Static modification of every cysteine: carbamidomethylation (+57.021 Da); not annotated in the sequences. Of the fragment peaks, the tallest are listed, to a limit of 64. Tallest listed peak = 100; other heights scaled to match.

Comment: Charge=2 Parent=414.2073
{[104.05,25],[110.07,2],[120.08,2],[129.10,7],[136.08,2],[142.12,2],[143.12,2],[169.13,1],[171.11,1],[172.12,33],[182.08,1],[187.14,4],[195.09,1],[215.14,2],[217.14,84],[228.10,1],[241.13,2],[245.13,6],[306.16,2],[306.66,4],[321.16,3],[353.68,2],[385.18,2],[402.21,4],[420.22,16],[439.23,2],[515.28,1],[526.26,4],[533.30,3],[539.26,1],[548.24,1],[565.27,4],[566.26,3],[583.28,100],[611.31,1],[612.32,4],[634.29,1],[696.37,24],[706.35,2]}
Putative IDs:
1. MIGSTRY	0.99
Precursor mass error: -0.8 ppm
Explained intensity: 73%
Bond coverage: 5 of 6
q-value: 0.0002
Protein's organism: Homo sapiens
Order not fixed by the main ion series: T5-R6
Peaks accounted for: 104.05 M immonium, 136.08 Y immonium, 143.12 internal-IG-CO, 171.11 internal-IG, 182.08 y1, 217.14 a2, 245.13 b2, 321.16 y2-NH3, 402.21 internal-GSTR, 439.23 y3, 526.26 y4, 565.27 y5-H2O, 566.26 y5-NH3, 583.28 y5, 696.37 y6

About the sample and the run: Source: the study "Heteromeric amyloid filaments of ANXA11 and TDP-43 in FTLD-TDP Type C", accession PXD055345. In terms of species, the sample is from Homo sapiens. Protease: chymotrypsin. Instrument: Q Exactive Plus, HCD.